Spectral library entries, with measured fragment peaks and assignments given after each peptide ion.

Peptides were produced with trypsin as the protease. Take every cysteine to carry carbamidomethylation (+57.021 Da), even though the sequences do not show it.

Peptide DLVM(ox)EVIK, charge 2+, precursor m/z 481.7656
[
84.0871; 64
86.1027; 204
88.0455; 37
110.0776; 37
129.1084; 79
130.0913; 83 <y1-NH3>
136.0817; 52
138.0962; 42
141.1074; 56
147.1183; 92 <y1>
156.1079; 61
166.0900; 91
183.1177; 215
184.1049; 52
185.0961; 30
185.1708; 50
201.1291; 999 <a2>
211.1137; 30 <b2-H2O>
213.0824; 49
213.0970; 98
213.1624; 30
229.1222; 211 <b2>
230.0871; 68
247.1157; 128
259.0820; 50
260.1975; 99 <y2>
260.2159; 52
276.1580; 30
277.0845; 95
277.0992; 80
284.1578; 37
294.1602; 42
297.1475; 46
312.1511; 50
312.1622; 196
312.1792; 35
340.1576; 35
358.1536; 52
359.2641; 80 <y3>
376.1527; 318 <int(VM(ox)E)>
376.1674; 77
383.2355; 39
386.1478; 31
411.2287; 57 <b4-CH4SO>
425.2403; 52
447.2425; 34
470.2982; 34 <y4-H2O>
475.2199; 64 <b4>
488.3125; 76 <y4>
489.2541; 37
524.2994; 34
544.3251; 49
571.3385; 77
571.3514; 42 <y5-CH4SO>
571.3664; 39
627.3633; 31
635.3280; 110
635.3504; 84 <y5>
635.3832; 37
670.4052; 203
670.4236; 65 <y6-CH4SO>
670.4329; 58
670.4501; 34
734.4083; 168 <y6>
]
Conf.: secure

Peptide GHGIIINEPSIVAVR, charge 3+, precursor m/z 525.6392
[
84.0511; 94
86.1032; 337
87.0619; 67
102.0607; 118
110.0778; 50
143.1228; 69
157.1033; 50
158.0970; 45 <y1-NH3>
167.0950; 73 <a2>
171.1182; 66
173.1319; 52
175.1226; 169 <y1>
175.1314; 80
178.0664; 97
185.0602; 48
185.0962; 123
195.0910; 415 <b2>
201.1285; 77
226.0847; 69 <int(NE-H2O)>
234.1052; 73 <b3-H2O>
244.0959; 62 <int(NE)>
252.1120; 559 <b3>
257.1616; 102 <y2-NH3>
257.1752; 61
270.1868; 48
280.1732; 138
284.1970; 69 <int(GII)>
298.1813; 119
300.1907; 45 <int(SIV)>
300.2039; 45
302.1624; 157
308.1740; 62 <int(HGI)>
320.1780; 45
328.1943; 73 <y3-NH3>
330.1607; 140
337.1998; 218 <a4>
345.2283; 218 <y3>
347.1833; 81 <b4-H2O>
365.1970; 466 <b4>
371.2319; 105 <y7++>
415.2375; 52
415.2558; 67
443.2448; 118
444.2751; 80
444.2932; 416 <y4>
444.3120; 118
450.2772; 114 <a5>
468.2790; 50 <int(PSIVA)>
478.2764; 460 <b5>
557.3670; 273 <y5>
557.3940; 130
591.3367; 74
591.3603; 130 <b6>
592.3193; 59
608.2769; 45
644.4028; 773 <y6>
705.3951; 109 <b7>
721.3627; 53
723.4266; 55
723.4464; 69 <y7-H2O>
741.4537; 999 <y7>
741.4944; 80
834.4360; 57 <b8>
852.4702; 52 <y8-H2O>
]
Conf.: secure

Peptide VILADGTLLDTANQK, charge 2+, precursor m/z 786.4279
[
84.0870; 230
86.1023; 789
87.0613; 311
110.0743; 440
129.1091; 278
147.1175; 185 <y1>
157.1388; 183
169.1022; 230
170.1034; 229
181.0676; 347
185.1706; 999 <a2>
197.0959; 205
198.0948; 367
199.1012; 208
209.1447; 344
213.1582; 303 <b2>
213.1704; 395
214.1246; 559
216.1006; 417
216.1156; 185
225.0957; 182
226.0900; 301
227.1636; 189
228.1394; 185
230.1311; 274
237.1343; 182
237.1526; 182
243.1131; 438
256.0890; 182
256.1005; 253
258.1403; 208 <y2-NH3>
260.2061; 235
272.1671; 301
274.1117; 413
275.1725; 310 <y2>
278.1379; 208
288.1414; 205
300.1693; 208
309.1732; 205
315.1736; 206
324.1541; 525
326.2485; 281 <b3>
327.1397; 251
350.1532; 247
354.1960; 299
355.1718; 392
371.1741; 185
383.1678; 348
389.2309; 330
414.2006; 218
415.1903; 320
454.2432; 205
460.2556; 206 <y4>
484.2653; 182
485.2647; 205
558.3093; 182
561.2987; 481 <y5>
578.2250; 258
595.2490; 212
613.2682; 189
676.3185; 297 <y6>
726.3536; 292
1058.5682; 297
1075.5948; 224
]
Conf.: secure

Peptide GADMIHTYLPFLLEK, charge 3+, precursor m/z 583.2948
[
86.0909; 126
101.0640; 134
101.0742; 56 <a2>
110.0639; 65
120.0759; 108
129.0567; 104
130.0797; 49 <y1-NH3>
136.0659; 55
159.0845; 60
217.1202; 90
239.1023; 52
240.1256; 52
244.0856; 120 <b3>
245.1205; 116
247.0696; 55 <int(DM)>
251.1348; 67
258.1270; 110
276.1425; 142 <y2>
284.1278; 60
358.2032; 151 <int(LPF)>
382.1790; 55
389.2203; 99
389.2369; 60 <y3>
438.2180; 56
443.2907; 52
487.7239; 52
497.1995; 56
502.3115; 129 <y4>
581.3124; 106
600.3279; 74 <int(PFLLE)>
625.2662; 72 <b6>
630.8440; 81 <y10++>
633.2832; 53
646.2877; 50
649.3871; 121 <y5>
708.3194; 64 <b7-H2O>
726.3113; 60 <b7>
743.2950; 56
746.4090; 144
746.4230; 211
746.4384; 999 <y6>
759.3692; 48
801.9177; 61 <y13-NH3++>
810.4516; 104 <y13++>
810.9048; 86
845.3447; 48
859.5100; 107 <y7>
861.3682; 81
871.3656; 107 <b8-H2O>
874.4120; 115
881.4274; 89
889.3417; 64
889.3801; 233 <b8>
916.4301; 81
952.4561; 72
1002.4724; 119 <b9>
1022.5712; 105 <y8>
1123.5935; 85
1123.6273; 69 <y9>
1242.6760; 86 <y10-H2O>
1260.6948; 69 <y10>
1504.8188; 119 <y12>
1619.7609; 78
1619.8328; 473 <y13>
]
Conf.: secure